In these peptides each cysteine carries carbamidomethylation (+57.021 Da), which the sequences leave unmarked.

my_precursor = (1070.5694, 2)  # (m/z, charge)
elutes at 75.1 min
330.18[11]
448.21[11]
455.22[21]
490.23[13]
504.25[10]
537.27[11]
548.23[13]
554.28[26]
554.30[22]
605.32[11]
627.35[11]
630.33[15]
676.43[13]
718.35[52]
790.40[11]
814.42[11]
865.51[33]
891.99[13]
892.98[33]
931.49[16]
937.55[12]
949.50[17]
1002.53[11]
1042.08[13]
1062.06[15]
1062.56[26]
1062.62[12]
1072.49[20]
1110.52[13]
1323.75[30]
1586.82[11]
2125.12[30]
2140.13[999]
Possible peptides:
1) SGVNPVYTLADSASFVSGLKK 0.90
PTMs: none
Calculated monoisotopic mass: 2139.1212 Da
Backbone bonds with an ion: 6 of 20
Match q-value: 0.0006
From protein: Quinol:cytochrome c oxidoreductase iron-sulfur protein (SAMN05444388_101280, A0A1M5G6W1)
Protein positions: 407-427
Measured neutral mass: 2139.124 Da
Specificity: one end was not made by the enzyme
Ions assigned:
| m/z | ion |
|---|---|
| 2140.13 | precursor |
| 865.51 | y8 |
| 1062.56 | precursor-NH3 2+ iso1 |
| 554.30 | b6 |
| 455.22 | b5 |
| 931.49 | b9 |
| 1062.06 | precursor-NH3 2+ |
| 891.99 | y17 2+ |
| 605.32 | y12 2+ |
| 1586.82 | y15 |
| 537.27 | b6-NH3 |
| 1002.53 | b10 |

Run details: Sample: Flavobacterium johnsoniae. For digestion, trypsin was used. Instrument of acquisition: timsTOF Pro.